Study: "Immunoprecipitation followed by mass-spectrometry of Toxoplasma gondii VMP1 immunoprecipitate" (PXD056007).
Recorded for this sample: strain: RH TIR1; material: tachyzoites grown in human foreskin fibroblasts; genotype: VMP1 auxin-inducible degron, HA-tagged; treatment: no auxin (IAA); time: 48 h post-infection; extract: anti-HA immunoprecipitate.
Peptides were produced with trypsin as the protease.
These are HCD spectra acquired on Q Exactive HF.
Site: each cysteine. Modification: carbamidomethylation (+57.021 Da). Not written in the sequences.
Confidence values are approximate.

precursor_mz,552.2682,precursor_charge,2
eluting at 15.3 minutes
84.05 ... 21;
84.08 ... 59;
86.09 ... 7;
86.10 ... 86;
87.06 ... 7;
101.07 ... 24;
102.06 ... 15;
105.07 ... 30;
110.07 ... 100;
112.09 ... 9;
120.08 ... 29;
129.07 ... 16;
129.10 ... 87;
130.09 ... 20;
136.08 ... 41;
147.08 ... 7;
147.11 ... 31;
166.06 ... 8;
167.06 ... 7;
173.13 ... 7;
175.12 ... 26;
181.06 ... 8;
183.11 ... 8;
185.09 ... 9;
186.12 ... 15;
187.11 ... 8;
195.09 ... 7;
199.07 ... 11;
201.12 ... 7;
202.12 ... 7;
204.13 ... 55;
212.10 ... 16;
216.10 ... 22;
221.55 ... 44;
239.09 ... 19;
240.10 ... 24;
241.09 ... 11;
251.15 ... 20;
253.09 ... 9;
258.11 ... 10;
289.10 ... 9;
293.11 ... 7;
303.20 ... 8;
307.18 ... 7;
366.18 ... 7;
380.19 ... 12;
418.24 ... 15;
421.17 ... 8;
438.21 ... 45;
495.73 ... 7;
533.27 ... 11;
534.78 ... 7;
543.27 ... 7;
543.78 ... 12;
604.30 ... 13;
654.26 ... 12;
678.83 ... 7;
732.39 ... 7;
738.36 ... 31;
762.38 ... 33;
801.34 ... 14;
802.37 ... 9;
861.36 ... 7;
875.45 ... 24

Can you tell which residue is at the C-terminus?
K, lysine.

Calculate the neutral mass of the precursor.
1102.522 Da, the result of (m/z minus 1.00728) times 2.

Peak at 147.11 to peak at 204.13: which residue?
The residue matching the gap of 57.02 is glycine (G), residue mass 57.02.

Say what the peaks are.
ion	m/z
K-17 immonium	84.08
L/I immonium	86.10
H immonium	110.07
F immonium	120.08
y1-18	129.10
y1-17	130.09
y1	147.11
y2-18	186.12
y2-17	187.11
a2	201.12
y2	204.13
internal-GAC	289.10
y3	303.20
b3	366.18
y8^2	438.21
y9^2	495.73
precursor-18^2	543.27
b6	654.26
y7	738.36
b7	801.34

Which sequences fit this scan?
LDHGACFVGK [0.99]

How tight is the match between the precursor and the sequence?
Theory gives m/z 552.2688; the error is then -1.0 ppm.